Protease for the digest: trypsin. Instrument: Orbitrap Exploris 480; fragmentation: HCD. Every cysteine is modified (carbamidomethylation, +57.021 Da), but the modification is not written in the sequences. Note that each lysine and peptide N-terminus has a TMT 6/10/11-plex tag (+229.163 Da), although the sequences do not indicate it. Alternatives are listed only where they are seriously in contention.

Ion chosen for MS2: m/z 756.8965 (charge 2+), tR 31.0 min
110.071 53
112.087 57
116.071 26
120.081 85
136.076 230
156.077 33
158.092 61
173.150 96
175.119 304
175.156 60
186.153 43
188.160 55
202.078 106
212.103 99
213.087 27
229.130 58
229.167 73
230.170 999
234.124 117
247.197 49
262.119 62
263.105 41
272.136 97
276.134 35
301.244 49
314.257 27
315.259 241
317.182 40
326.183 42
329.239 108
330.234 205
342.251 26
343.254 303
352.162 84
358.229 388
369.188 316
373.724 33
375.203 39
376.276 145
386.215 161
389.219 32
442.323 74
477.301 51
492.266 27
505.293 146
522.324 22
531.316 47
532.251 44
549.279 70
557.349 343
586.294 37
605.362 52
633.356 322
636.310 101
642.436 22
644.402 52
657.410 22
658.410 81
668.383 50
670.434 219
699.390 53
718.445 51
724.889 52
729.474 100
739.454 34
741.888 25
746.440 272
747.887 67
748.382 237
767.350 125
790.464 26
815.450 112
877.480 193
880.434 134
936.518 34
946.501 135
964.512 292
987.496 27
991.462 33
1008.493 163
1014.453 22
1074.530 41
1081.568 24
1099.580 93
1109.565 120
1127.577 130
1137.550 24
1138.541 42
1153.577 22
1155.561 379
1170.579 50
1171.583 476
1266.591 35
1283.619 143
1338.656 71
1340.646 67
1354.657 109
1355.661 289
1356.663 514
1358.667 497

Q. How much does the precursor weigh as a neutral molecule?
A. By the relation M = (m/z − 1.00728) × 2, M is 1511.778 Da.

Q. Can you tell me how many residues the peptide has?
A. Residue count: 10.

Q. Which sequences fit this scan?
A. QFQLMSYPNR, probability 99%

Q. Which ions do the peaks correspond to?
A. y1 = 175.119, y3 = 386.215, y4 = 549.279, y5 = 636.310, y6 = 767.350, y7 = 880.434, y8 = 1008.493, y9 = 1155.561, b1 = 358.229, b2 = 505.293, b3 = 633.356, b4 = 746.440, b5 = 877.480, b6 = 964.512, b7 = 1127.577, y1-NH3 = 158.092, y2-NH3 = 272.136, y3-NH3 = 369.188, y4-NH3 = 532.251, y8-NH3 = 991.462, y9-H2O = 1137.550, y9-NH3 = 1138.541, b6-H2O = 946.501, b7-H2O = 1109.565, a1 = 330.234, a2 = 477.301, a3 = 605.362, a4 = 718.445, a6 = 936.518, a7 = 1099.580, prec-H2O++ = 747.887, prec-NH3++ = 748.382, int. PN = 212.103, int. FQ = 276.134, int. FQL = 389.219, immonium R-NH3 = 112.087, immonium F = 120.081, immonium Y = 136.076, whole tag = 230.170

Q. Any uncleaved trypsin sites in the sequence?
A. Zero.

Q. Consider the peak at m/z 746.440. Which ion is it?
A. m/z 746.440 is due to b4, that is, the first 4 residues (QFQL), charge 1+.

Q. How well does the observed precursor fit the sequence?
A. Error +1.8 ppm vs. calculated m/z 756.8952.